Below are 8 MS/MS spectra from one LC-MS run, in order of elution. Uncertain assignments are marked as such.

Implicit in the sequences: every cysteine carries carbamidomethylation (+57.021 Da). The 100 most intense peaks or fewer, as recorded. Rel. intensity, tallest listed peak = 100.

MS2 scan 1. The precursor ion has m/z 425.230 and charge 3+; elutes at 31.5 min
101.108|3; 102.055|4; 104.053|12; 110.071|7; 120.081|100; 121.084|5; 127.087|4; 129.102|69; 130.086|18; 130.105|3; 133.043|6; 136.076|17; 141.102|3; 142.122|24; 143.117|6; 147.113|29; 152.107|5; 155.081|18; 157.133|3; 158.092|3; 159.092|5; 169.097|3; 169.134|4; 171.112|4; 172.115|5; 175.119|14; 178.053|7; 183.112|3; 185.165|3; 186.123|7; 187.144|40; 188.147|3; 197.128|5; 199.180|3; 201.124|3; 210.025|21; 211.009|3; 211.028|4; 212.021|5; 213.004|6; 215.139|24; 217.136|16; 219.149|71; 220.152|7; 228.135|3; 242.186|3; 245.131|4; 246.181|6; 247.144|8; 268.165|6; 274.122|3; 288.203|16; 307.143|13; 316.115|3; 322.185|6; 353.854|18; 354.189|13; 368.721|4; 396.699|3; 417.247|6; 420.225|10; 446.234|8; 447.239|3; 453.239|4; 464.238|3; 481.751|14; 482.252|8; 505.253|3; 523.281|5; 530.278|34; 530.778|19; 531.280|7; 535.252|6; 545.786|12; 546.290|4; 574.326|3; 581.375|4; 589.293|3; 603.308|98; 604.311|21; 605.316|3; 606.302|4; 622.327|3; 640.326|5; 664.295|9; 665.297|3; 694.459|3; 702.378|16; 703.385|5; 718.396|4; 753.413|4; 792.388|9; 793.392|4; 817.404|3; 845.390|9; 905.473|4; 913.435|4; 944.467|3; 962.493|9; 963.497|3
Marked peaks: y1 +K (147.113), y2 +C (307.143), y3 +L (420.225), y4 +D (535.252), y5 +E (664.295), y6 +K (792.388), y6²⁺ (396.699), y7 +L (905.473), y7²⁺ (453.239), y8 +G (962.493), y8²⁺ (481.751), y9²⁺ +P (530.278), y9³⁺ (353.854), b2 +IT (215.139), y1-H2O (129.102), y1-NH3 (130.086), b2-H2O (197.128), a2 (187.144), int(PGL) (268.165), int(PGLKED) (640.326), imm(K) (101.108), imm(E) (102.055), imm(C(cam)) (133.043), y1-H2O M+1 (130.105), a2 M+1 (188.147), y9³⁺ M+1 (354.189), y8²⁺ M+1 (482.252), y9²⁺ M+1 (530.778), y9²⁺ M+2 (531.280), y5 M+1 (665.297), y6 M+1 (793.392), y8 M+1 (963.497)
Assignment: ITPGLKEDLCK, probability 99%
Modifications: only the fixed ones
Cleavage: one end was not made by the enzyme

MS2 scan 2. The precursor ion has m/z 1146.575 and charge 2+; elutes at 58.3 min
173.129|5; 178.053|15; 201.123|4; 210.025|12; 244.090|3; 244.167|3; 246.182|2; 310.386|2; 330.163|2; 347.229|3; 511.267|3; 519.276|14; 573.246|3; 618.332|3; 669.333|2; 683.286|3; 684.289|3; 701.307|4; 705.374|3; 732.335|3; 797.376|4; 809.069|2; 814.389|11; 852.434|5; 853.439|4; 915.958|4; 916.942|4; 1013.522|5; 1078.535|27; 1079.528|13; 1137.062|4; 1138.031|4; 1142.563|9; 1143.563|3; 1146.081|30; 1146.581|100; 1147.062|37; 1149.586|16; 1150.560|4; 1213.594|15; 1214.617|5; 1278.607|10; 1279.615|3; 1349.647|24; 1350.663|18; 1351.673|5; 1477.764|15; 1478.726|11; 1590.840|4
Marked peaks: y2 +VK (246.182), y3 +T (347.229), y5 +GD (519.276), y6 +V (618.332), y7 +S (705.374), y8 +F (852.434), y10 +PE (1078.535), y11 +A (1149.586), y12 +E (1278.607), y13 +A (1349.647), y14 +K (1477.764), y15 +L (1590.840), b2 +SI (201.123), b3 +E (330.163), b5 +NE (573.246), b6 +Q (701.307), b7 +L (814.389), b9 +KA (1013.522), b10 +E (1142.563), b11 +A (1213.594), y17-NH3²⁺ (915.958), b6-H2O (683.286), b7-NH3 (797.376), a2 (173.129), p-H2O²⁺ (1137.062), int(EN) (244.090), b6-H2O M+1 (684.289), y8 M+1 (853.439), b10 M+1 (1143.563), y12 M+1 (1279.615)
Assignment: SIENEQLKAEAPEFSVGDTVK with an M+1 precursor, probability 99%
Modifications: none

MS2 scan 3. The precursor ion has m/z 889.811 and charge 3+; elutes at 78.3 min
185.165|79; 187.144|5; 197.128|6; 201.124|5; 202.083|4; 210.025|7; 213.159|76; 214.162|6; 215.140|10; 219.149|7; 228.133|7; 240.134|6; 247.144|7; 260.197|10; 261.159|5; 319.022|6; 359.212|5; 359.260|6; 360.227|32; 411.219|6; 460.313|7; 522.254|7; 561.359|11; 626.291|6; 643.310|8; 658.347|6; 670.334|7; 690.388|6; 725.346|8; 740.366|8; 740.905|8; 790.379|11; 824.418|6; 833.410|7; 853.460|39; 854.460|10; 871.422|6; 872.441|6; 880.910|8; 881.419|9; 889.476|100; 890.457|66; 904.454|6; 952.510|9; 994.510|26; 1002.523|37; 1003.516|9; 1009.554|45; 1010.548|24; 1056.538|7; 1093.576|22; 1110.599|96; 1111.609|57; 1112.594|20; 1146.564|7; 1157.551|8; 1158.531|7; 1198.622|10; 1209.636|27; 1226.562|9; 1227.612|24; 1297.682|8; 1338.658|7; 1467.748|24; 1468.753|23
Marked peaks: y2 +LK (260.197), y3 +V (359.260), y4 +T (460.313), y5 +T (561.359), y7 +YE (853.460), y9 +GV (1009.554), y10 +T (1110.599), b2 +VL (213.159), b3 +F (360.227), b9 (1002.523), y10-NH3 (1093.576), a2 (185.165), int(PV) (197.128), int(VT) (201.124), int(NS) (202.083), int(FV-CO) (219.149), int(FV) (247.144), int(LF) (261.159), b2 M+1 (214.162), y7 M+1 (854.460), y10 M+1 (1111.609)
Assignment: VLFVDEKGNPVGNSVTGVYETTVLK with an M+2 precursor, probability 85%
Modifications: none

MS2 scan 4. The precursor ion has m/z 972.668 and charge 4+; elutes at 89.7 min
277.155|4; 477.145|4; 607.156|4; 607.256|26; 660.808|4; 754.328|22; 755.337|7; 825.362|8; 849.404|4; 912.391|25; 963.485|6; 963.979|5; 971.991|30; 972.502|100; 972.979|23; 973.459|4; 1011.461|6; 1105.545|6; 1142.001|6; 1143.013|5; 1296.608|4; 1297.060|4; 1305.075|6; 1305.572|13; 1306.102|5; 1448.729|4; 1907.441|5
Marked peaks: y5 (607.256), y6 +F (754.328), y7 +A (825.362), y8 +S (912.391), y9 +V (1011.461), y24²⁺ (1305.075), y6 M+1 (755.337), y24²⁺ M+1 (1305.572)
Assignment: SGCN(+0.98)GDSGGPLNCPTEDGGWQVHGVTSFVSAFGCNTR with an M+2 precursor, probability 25% / SGCNGDSGGPLNCPTEDGGWQ(+0.98)VHGVTSFVSAFGCNTR with an M+2 precursor, probability 20% / SGCNGDSGGPLNCPTEDGGWQVHGVTSFVSAFGCNTR with an M+3 precursor, probability 15%

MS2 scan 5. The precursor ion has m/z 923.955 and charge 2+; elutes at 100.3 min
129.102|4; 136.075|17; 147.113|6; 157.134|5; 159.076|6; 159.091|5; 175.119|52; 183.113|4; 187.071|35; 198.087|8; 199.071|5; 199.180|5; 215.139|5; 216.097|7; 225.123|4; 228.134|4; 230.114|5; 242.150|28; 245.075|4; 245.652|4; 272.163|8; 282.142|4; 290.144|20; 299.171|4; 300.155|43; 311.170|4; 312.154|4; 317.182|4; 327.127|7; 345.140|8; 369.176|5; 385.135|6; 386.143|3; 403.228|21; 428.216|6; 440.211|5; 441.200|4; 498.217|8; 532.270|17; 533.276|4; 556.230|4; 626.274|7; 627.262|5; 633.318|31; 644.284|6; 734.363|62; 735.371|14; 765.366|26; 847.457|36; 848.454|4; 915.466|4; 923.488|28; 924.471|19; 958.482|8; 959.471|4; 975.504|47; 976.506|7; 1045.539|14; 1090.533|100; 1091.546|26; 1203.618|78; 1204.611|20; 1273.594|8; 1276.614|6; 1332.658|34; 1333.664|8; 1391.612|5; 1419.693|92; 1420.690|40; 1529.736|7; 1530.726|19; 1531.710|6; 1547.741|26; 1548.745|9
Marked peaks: y1 +R (175.119), y2 +D (290.144), y3 +I (403.228), y4 +E (532.270), y5 +T (633.318), y6 +T (734.363), y7 +L (847.457), y8 +Q (975.504), y9 +S(+27.99) (1090.533), y10 +I (1203.618), y11 +E (1332.658), b2 +SA (159.076), b3 +I (272.163), b6 +QDE (644.284), y8-NH3 (958.482), b5-NH3 (498.217), b6-H2O (626.274), b6-NH3 (627.262), int(LT) (215.139), int(IQ) (242.150), int(DE) (245.075), y4 M+1 (533.276), y6 M+1 (735.371), y7 M+1 (848.454), y8 M+1 (976.506), y9 M+1 (1091.546), y11 M+1 (1333.664)
Assignment: SAIQDEIS(+27.99)QLTTEIDR, probability 90%
Modifications: formylation on S8

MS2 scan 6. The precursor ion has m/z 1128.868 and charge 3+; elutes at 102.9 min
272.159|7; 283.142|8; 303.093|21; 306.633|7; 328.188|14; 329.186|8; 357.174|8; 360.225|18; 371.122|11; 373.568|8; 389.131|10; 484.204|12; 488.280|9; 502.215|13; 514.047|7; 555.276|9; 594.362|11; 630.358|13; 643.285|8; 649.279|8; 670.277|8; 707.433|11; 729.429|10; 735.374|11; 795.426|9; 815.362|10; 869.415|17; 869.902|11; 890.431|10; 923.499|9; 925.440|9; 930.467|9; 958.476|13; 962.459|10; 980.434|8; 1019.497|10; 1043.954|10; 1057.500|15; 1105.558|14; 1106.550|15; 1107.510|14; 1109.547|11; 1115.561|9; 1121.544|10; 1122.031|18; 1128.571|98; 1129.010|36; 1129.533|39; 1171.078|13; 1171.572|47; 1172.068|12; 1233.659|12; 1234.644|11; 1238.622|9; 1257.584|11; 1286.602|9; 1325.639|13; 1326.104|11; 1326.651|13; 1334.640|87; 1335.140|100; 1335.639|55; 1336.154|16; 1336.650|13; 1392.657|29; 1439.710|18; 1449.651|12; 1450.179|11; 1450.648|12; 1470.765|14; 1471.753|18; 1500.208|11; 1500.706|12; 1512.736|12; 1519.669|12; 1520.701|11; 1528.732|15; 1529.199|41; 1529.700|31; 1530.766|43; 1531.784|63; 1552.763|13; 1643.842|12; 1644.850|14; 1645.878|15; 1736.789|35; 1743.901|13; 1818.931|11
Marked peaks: y4 (360.225), y5 +Q (488.280), y7 +AA (630.358), y8 +V (729.429), y11 +FN(+0.98)D (1106.550), y12 +K (1234.644), y16²⁺ (869.415), y20²⁺ (1122.031), y21²⁺ +V (1171.572), y23²⁺ +TE (1286.602), y25²⁺ +DP (1392.657), y26²⁺ +D (1450.179), y28²⁺ +GT (1529.199), y29³⁺ +L (1057.500), b3 +DVL (328.188), y3-NH3 (272.159), y28-NH3²⁺ (1520.701), int(GTDD) (389.131), int(PTEVQ) (555.276), y21²⁺ M+1 (1172.068), y28²⁺ M+1 (1529.700)
Assignment: DVLGTDDPTEVQTYLSDWDKFN(+0.98)DVAAQAAAK, probability 55% / DVLGTDDPTEVQTYLSDWDKFNDVAAQAAAK with an M+1 precursor, probability 25% / DVLGTDDPTEVQ(+0.98)TYLSDWDKFNDVAAQAAAK, probability 5%

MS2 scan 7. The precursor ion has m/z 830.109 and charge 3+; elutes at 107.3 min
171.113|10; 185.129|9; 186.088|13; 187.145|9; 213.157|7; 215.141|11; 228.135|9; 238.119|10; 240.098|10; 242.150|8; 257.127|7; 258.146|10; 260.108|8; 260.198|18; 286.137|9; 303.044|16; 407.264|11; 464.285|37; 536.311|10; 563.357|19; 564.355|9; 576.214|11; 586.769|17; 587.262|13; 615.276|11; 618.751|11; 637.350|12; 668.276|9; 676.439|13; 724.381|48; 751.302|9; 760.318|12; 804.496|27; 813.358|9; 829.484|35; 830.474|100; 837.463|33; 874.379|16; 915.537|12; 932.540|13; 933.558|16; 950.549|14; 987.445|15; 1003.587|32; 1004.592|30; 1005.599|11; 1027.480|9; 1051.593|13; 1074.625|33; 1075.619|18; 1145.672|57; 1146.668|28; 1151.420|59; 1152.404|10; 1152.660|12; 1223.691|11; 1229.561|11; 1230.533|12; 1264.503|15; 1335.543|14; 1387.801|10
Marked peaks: y2 +LK (260.198), y3 +F (407.264), y4 +G (464.285), y5 +V (563.357), y6 +I (676.439), y7 +Q (804.496), y8 +Q (932.540), y9 +A (1003.587), y10 +A (1074.625), y11 +A (1145.672), b3 +MGA (260.108), b8 (760.318), b9 +N (874.379), b10 +I (987.445), b13 +NAG (1229.561), y8-NH3 (915.537), int(AGI) (242.150), y5 M+1 (564.355), y9 M+1 (1004.592), y9 M+2 (1005.599), y10 M+1 (1075.619), y11 M+1 (1146.668)
Assignment: MGAQTAEANINAGIAAAQQIVGFLK with an M+1 precursor, probability 98%
Modifications: none

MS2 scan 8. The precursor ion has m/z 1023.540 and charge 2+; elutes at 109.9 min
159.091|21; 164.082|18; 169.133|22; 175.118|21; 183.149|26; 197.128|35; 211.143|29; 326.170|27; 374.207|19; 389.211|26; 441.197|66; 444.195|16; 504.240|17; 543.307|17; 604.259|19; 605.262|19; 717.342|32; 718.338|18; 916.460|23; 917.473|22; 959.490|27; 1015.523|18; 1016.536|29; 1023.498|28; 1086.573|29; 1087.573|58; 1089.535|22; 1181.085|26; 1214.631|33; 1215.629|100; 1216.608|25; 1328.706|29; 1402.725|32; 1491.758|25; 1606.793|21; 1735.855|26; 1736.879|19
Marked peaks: y1 +R (175.118), y3 +VD (389.211), y4 +D (504.240), y8 (916.460), y9 +V (1015.523), y10 +A (1086.573), y11 +Q(+0.98) (1215.629), y12 +I (1328.706), y13 +Y (1491.758), y14 +D (1606.793), y15 +E (1735.855), b2 +IP (211.143), b6 (717.342), b8 +IQ(+0.98) (959.490), a2 (183.149), int(PV-CO) (169.133), int(PV) (197.128), int(PVE) (326.170), int(PVED) (441.197), int(PVEDY) (604.259), int(PVEDY) M+1 (605.262), y10 M+1 (1087.573)
Assignment: IPVEDYIQ(+0.98)AVEALVDVDR with an M+1 precursor, probability 85%
Modifications: deamidation on Q8

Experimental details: Recorded for this sample: organism: human gut metagenome; material: feces; clinical group: healthy; extract: protein fraction from sequential DNA/RNA/protein extraction, in-gel tryptic digest. For digestion, trypsin was used. Instrument for these spectra: Q Exactive HF.